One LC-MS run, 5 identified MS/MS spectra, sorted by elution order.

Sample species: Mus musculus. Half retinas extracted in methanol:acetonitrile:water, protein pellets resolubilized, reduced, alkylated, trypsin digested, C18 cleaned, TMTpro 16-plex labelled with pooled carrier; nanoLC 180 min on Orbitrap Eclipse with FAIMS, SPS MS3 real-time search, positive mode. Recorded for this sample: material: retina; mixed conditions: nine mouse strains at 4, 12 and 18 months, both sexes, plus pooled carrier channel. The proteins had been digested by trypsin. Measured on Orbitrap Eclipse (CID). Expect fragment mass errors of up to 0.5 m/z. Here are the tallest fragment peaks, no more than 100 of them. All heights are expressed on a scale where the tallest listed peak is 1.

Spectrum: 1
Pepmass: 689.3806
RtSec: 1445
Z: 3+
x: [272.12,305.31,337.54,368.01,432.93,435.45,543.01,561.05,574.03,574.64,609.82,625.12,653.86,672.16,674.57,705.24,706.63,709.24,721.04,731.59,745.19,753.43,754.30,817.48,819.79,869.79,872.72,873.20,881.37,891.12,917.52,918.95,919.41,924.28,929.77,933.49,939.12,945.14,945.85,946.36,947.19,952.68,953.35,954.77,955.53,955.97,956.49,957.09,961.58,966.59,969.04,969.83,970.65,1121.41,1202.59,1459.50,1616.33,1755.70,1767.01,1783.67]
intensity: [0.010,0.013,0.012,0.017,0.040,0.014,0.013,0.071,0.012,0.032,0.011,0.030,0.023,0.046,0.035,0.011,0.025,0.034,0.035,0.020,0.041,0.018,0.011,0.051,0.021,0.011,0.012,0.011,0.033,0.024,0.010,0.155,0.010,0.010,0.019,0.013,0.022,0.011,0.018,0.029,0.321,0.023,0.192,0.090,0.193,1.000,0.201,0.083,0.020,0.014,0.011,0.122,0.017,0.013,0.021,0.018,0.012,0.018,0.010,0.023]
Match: [TMTpro]-QQQQQQEEQK[TMTpro]R
How sure: highly likely, 90%
Also possible: none
Intensity explained: 7% | Species: Mus musculus | Neutral mass: 2065.120 Da
Fragment annotation:
- 432.93: b1
- 625.12: y7++
- 672.16: b3-NH3
- 721.04: b9-H2O++
- 946.36: b10++
- 1121.41: y6
- 1202.59: b7
- 1459.50: b9

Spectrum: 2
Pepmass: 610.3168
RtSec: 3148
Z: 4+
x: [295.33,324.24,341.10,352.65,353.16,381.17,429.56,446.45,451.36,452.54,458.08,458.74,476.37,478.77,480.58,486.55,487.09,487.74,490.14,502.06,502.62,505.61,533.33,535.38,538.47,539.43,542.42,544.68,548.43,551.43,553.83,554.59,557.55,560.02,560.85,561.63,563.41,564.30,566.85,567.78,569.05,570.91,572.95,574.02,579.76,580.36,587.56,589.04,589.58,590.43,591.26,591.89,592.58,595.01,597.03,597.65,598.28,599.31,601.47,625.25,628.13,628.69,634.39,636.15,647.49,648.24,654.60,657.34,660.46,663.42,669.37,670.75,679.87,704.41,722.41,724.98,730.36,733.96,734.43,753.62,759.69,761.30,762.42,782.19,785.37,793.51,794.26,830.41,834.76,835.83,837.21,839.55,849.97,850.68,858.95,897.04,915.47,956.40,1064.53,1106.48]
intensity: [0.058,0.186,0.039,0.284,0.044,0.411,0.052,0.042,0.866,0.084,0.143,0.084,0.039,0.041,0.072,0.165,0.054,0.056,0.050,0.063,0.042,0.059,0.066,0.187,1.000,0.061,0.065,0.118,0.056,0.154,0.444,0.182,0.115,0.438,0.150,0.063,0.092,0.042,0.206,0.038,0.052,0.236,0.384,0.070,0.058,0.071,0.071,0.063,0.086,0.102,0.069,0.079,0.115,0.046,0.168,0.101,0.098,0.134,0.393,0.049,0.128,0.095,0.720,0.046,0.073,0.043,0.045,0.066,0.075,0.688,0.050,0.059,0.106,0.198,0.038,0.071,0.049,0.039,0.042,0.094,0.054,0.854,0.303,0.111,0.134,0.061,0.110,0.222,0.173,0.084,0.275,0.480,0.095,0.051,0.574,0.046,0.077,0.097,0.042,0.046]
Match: [TMTpro]-GGGGGGGGPGGEQETQELASK[TMTpro]
How sure: almost certain, 99%
Also possible: none
Intensity explained: 33% | Species: Mus musculus | Neutral mass: 2437.238 Da
Fragment annotation:
- 451.36: y1
- 452.54: y1 iso1
- 476.37: b3
- 533.33: b4
- 538.47: y2
- 539.43: y2 iso1
- 551.43: b12++
- 590.43: b5
- 647.49: b6
- 679.87: b14++
- 704.41: b7
- 733.96: y10++
- 761.30: b8
- 785.37: b16-H2O++
- 794.26: b16++
- 839.55: y13++
- 849.97: b17-H2O++
- 858.95: b17++

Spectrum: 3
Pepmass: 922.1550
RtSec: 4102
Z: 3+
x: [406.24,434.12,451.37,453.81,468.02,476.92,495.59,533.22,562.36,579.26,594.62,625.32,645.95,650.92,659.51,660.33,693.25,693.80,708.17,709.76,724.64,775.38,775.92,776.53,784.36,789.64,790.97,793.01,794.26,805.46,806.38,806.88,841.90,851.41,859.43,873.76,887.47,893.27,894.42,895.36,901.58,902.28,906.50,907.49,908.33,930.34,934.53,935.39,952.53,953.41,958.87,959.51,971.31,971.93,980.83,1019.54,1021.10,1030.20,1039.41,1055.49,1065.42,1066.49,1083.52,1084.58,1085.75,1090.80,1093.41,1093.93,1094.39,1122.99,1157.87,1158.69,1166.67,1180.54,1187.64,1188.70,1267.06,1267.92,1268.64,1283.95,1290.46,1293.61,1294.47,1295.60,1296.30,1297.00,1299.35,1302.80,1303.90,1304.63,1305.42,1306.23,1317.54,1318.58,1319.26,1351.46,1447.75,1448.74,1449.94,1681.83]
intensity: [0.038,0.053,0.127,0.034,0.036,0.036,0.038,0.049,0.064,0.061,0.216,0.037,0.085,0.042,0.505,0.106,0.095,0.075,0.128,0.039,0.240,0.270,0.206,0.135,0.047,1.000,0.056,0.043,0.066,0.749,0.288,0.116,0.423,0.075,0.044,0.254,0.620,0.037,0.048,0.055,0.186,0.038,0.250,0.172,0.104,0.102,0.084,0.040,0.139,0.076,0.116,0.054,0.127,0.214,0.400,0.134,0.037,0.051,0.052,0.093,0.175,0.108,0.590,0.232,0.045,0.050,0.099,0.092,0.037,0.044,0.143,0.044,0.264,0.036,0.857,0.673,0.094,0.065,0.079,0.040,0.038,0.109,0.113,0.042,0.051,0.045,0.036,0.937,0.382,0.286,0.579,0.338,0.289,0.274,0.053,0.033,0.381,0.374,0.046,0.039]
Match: [TMTpro]-ESTATGTMPHPYPALTPEQK[TMTpro]
How sure: almost certain, 99%
Also possible: none
Intensity explained: 57% | Species: Mus musculus | Neutral mass: 2763.443 Da
Fragment annotation:
- 406.24: a1
- 434.12: b1
- 451.37: y1
- 453.81: y5++
- 562.36: y2-NH3
- 579.26: y2
- 659.51: b10++
- 693.25: b4
- 708.17: b11++
- 724.64: y10++
- 789.64: b12++
- 793.01: y11++
- 794.26: b5
- 805.46: y4
- 806.38: y4 iso1
- 841.90: y12++
- 851.41: b6
- 873.76: b14++
- 906.50: y5
- 907.49: y5 iso1
- 930.34: b15++
- 934.53: b7-H2O
- 935.39: b7-H2O iso1
- 952.53: b7
- 953.41: b7 iso1
- 980.83: b16++
- 1019.54: y6
- 1055.49: a8
- 1065.42: b8-H2O
- 1066.49: b8-H2O iso1
- 1083.52: b8
- 1084.58: b8 iso1
- 1093.41: b18++
- 1180.54: b9
- 1187.64: y8
- 1188.70: y8 iso1
- 1317.54: b10
- 1318.58: b10 iso1
- 1447.75: y10
- 1448.74: y10 iso1
- 1681.83: y12

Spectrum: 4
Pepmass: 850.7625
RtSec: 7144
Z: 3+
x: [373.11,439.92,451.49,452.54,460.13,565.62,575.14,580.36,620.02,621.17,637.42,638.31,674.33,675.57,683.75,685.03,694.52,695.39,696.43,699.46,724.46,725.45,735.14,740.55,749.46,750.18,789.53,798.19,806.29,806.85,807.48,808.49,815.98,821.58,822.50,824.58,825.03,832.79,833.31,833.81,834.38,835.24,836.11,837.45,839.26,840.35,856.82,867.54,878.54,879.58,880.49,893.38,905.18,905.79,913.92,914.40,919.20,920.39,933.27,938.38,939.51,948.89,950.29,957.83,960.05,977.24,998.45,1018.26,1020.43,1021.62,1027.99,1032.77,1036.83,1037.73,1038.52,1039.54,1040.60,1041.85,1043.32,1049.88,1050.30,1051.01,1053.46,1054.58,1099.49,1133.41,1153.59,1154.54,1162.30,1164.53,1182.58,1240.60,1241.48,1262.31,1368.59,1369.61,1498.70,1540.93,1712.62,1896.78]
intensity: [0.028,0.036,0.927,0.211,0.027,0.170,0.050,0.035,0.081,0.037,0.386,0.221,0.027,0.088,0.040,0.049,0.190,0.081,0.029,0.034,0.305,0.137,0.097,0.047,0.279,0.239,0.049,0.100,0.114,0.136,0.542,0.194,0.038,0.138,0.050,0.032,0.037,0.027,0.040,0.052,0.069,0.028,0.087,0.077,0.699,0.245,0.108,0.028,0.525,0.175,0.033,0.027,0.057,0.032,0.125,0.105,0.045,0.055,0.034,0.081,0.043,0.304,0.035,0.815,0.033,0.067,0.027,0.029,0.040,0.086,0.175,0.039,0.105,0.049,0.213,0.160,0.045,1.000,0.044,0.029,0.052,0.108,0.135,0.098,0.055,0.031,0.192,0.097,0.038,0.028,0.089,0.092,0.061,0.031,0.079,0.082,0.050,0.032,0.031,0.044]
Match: [TMTpro]-FLELAC[Carbamidomethyl]DSQEDVDSWK[TMTpro]
How sure: almost certain, 99%
Also possible: none
Intensity explained: 66% | Species: Mus musculus | Neutral mass: 2549.266 Da
Fragment annotation:
- 451.49: y1
- 452.54: y1 iso1
- 565.62: b2
- 637.42: y2
- 685.03: b9++
- 694.52: b3
- 695.39: b3 iso1
- 699.46: y9++
- 724.46: y3
- 725.45: y3 iso1
- 740.55: b10-H2O++
- 749.46: b10++
- 789.53: b4-H2O
- 798.19: b11-H2O++
- 806.85: b11++
- 807.48: b4
- 808.49: b4 iso1
- 821.58: y4-H2O
- 839.26: y4
- 840.35: y4 iso1
- 856.82: b12++
- 878.54: b5
- 879.58: b5 iso1
- 913.92: b13++
- 938.38: y5
- 939.51: y5 iso1
- 948.89: b14-H2O++
- 957.83: b14++
- 1038.52: b6
- 1039.54: b6 iso1
- 1053.46: y6
- 1054.58: y6 iso1
- 1153.59: b7
- 1154.54: b7 iso1
- 1164.53: y7-H2O
- 1182.58: y7
- 1240.60: b8
- 1241.48: b8 iso1
- 1368.59: b9
- 1369.61: b9 iso1

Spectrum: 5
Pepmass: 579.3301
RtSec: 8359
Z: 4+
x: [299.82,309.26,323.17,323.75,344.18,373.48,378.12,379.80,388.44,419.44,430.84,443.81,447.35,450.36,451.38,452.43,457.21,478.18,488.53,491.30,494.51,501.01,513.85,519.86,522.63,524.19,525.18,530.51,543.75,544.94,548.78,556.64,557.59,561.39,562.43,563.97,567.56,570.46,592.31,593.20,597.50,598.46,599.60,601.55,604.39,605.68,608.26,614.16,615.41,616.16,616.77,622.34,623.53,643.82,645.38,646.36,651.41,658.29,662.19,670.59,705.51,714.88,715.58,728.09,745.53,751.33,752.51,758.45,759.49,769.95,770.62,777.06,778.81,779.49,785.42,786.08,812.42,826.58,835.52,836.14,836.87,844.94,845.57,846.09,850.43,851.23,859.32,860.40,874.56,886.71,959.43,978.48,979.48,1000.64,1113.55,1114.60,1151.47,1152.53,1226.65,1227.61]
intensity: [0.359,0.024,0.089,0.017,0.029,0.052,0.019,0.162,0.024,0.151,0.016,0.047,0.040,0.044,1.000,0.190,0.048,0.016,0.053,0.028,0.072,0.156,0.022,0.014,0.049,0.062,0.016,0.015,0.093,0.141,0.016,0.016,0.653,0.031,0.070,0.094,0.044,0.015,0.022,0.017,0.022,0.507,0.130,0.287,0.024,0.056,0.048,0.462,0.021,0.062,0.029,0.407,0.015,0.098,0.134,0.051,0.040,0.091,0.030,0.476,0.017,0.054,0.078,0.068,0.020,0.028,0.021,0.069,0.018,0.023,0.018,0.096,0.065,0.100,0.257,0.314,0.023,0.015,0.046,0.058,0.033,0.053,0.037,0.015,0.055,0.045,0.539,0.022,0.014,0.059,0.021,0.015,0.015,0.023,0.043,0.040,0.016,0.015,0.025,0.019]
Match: [TMTpro]-NPELQNLLLDDFFK[TMTpro]
How sure: almost certain, 99%
Also possible: none
Intensity explained: 65% | Species: Mus musculus | Neutral mass: 2313.291 Da
Fragment annotation:
- 299.82: y2++
- 323.17: b3++
- 379.80: b4++
- 419.44: b1
- 451.38: y1
- 452.43: y1 iso1
- 501.01: b6++
- 544.94: y6++
- 557.59: b7++
- 598.46: y2
- 599.60: y2 iso1
- 601.55: y7++
- 614.16: b8++
- 645.38: b3
- 646.36: b3 iso1
- 658.29: y8++
- 670.59: b9++
- 758.45: b4
- 759.49: b4 iso1
- 785.42: b11++
- 835.52: y11++
- 859.32: b12++
- 886.71: b5
- 1000.64: b6
- 1113.55: b7
- 1226.65: b8
- 1227.61: b8 iso1